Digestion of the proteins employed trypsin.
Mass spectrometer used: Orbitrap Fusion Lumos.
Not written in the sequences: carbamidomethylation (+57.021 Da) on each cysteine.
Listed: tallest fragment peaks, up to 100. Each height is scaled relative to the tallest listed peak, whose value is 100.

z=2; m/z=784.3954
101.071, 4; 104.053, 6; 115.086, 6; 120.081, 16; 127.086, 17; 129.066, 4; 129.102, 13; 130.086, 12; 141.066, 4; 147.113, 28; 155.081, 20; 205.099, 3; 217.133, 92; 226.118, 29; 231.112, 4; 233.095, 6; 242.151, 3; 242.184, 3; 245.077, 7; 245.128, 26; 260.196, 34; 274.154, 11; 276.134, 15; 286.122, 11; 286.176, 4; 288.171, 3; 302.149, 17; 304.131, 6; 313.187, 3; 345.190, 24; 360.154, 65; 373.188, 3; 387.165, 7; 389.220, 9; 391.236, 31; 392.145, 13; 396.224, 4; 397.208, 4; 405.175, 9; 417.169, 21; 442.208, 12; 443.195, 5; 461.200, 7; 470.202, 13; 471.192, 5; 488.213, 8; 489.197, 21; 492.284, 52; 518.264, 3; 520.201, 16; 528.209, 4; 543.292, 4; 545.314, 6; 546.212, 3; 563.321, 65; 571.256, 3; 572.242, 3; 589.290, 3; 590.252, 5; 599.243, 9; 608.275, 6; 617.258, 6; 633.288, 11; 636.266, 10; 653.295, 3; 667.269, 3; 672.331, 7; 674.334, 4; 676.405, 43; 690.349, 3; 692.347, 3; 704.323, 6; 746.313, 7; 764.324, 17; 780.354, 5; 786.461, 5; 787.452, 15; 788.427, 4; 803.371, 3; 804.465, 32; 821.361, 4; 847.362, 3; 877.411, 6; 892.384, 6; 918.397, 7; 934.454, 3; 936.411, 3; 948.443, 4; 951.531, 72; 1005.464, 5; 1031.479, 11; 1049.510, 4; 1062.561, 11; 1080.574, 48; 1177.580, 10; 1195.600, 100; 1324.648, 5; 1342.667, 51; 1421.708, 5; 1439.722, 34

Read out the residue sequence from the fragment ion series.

In neutral form, the 2+ precursor at m/z 784.3954 has a mass of 1566.776 Da.

From a start of water plus a proton (19.018), the y ions read from the C-terminal end:
y1 147.113: +128.095 = K
y2 260.196: +113.083 = L/I
y3 391.236: +131.040 = M
y4 492.284: +101.048 = T
y5 563.321: +71.037 = A
y6 676.405: +113.084 = L/I
y7 804.465: +128.060 = Q
y8 951.531: +147.066 = F
y9 1080.574: +129.043 = E
y10 1195.600: +115.026 = D
y11 1342.667: +147.067 = F
y12 1439.722: +97.055 = P
What remains between the final y ion and the whole peptide (MH+)? 128.06 = a gap consistent with Q, or A + G

Here is the b series, read from the N-terminus and starting from a proton (1.007):
b ion 129.066: +128.059 = a gap consistent with Q, or A + G
b ion 226.118: +97.052 = P
b ion 373.188: +147.070 = F
b ion 488.213: +115.025 = D
b ion 617.258: +129.045 = E
b ion 764.324: +147.066 = F
b ion 892.384: +128.060 = Q
b ion 1005.464: +113.080 = L/I

That gives {128.059}PFDEFQLATMLK; these steps do not settle the rest. Mass does not tell L from I, so L stands for either.

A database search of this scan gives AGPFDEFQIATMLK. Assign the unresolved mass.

Gap 128.059 -> AG (128.059)
Whole peptide: calculated 1566.775 Da, measured 1566.776.

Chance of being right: 99%
Interpreted peaks:
  101.071 a2
  104.053 imm(M)
  120.081 imm(F)
  127.086 internal-GP-28
  129.066 b2
  129.102 y1-18
  130.086 y1-17
  147.113 y1
  155.081 internal-GP
  205.099 internal-TM-28
  217.133 internal-PF-28
  226.118 b3
  233.095 internal-TM
  242.151 internal-QI
  242.184 y2-18
  245.077 internal-DE
  245.128 internal-PF
  260.196 y2
  276.134 internal-FQ
  286.122 internal-ATM-18
  286.176 internal-IAT
  302.149 internal-GPF
  304.131 internal-ATM
  313.187 internal-QIA
  345.190 a4
  360.154 internal-PFD
  373.188 b4
  387.165 internal-EFQ-18
  389.220 internal-FQI
  391.236 y3
  392.145 internal-FDE
  405.175 internal-EFQ
  470.202 b5-18
  488.213 b5
  489.197 internal-PFDE
  492.284 y4
  518.264 internal-EFQI
  520.201 internal-DEFQ
  545.314 y5-18
  563.321 y5
  599.243 b6-18
  617.258 b6
  636.266 internal-PFDEF
  676.405 y6
  746.313 b7-18
  764.324 b7
  804.465 y7
  892.384 b8
  951.531 y8
  1005.464 b9
  1062.561 y9-18
  1080.574 y9
  1177.580 y10-18
  1195.600 y10
  1324.648 y11-18
  1342.667 y11
  1421.708 y12-18
  1439.722 y12